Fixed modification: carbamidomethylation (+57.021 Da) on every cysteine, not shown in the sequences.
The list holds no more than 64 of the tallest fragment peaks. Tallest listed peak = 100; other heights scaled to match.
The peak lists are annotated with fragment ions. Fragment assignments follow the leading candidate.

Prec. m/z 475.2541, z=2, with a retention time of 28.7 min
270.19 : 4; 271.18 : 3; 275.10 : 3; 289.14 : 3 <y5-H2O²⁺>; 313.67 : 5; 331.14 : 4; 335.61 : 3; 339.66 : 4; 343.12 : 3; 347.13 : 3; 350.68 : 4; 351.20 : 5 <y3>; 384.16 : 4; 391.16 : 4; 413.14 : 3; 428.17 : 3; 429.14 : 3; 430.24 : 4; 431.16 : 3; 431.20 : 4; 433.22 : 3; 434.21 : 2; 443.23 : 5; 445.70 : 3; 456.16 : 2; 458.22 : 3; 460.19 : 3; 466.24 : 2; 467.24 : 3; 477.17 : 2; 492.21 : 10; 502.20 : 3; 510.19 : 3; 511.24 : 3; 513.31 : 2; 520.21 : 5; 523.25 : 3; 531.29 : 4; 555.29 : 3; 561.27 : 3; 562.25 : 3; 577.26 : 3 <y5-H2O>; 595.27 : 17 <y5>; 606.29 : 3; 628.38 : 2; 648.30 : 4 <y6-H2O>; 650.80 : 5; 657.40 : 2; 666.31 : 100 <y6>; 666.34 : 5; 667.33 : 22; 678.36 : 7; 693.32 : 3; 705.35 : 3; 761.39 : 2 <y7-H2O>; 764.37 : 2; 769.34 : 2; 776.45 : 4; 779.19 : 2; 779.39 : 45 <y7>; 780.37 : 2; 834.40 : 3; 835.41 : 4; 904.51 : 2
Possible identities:
#1 GLIAEDGFK, almost certain
PTMs: none
Chemical formula: C43H68N10O14
Calculated mass: 948.4916 Da
Precursor error: +2.1 ppm
Share of listed intensity explained: 46%
Backbone bonds with an ion: 4 of 8
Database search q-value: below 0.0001

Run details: The sample under study is from Brucella abortus. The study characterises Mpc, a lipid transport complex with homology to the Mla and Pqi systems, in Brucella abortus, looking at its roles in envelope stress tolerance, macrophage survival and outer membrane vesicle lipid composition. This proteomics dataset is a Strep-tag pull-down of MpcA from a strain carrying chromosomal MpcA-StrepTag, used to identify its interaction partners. The sample: material: cell lysate; extract: Strep-tag affinity pull-down of MpcA (MagStrep XT beads). The peptides result from digestion with trypsin. Acquisition was done on timsTOF Pro.